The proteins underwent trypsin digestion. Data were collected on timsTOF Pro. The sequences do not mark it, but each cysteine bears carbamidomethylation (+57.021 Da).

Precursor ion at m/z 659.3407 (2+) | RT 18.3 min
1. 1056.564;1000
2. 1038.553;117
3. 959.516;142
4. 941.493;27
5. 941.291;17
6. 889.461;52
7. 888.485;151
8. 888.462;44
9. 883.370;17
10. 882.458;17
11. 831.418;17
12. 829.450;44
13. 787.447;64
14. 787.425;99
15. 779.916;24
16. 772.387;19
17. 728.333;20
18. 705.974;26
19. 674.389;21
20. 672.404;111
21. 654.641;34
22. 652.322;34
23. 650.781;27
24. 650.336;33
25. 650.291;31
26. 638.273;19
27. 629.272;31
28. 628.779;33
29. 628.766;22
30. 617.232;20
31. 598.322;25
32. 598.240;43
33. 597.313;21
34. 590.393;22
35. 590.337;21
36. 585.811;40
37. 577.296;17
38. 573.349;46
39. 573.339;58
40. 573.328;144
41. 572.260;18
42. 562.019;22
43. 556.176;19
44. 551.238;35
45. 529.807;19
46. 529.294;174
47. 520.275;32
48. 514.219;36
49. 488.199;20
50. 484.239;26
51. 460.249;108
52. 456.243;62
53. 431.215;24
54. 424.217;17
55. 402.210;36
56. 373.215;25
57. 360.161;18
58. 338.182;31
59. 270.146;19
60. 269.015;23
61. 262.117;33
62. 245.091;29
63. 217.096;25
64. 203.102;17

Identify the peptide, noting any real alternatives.
FNPATDVISPTR
Conf.: 0.99
Alternatives: nothing close

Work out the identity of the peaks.
373.215 = y3 +PTR; 460.249 = y4 +S; 573.339 = y5 +I; 672.404 = y6 +V; 787.425 = y7 +D; 888.485 = y8 +T; 959.516 = y9 +A; 1056.564 = y10 +P; 585.811 = y11++ +N; 262.117 = b2 +FN; 941.493 = y9-H2O; 1038.553 = y10-H2O; 520.275 = y10-NH3++; 577.296 = y11-NH3++; 245.091 = b2-NH3; 728.333 = b7-NH3; 650.336 = precursor-H2O++; 270.146 = internal PAT; 484.239 = internal PATDV

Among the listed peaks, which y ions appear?
y3, y4, y5, y6, y7, y8, y9, y10 and y11.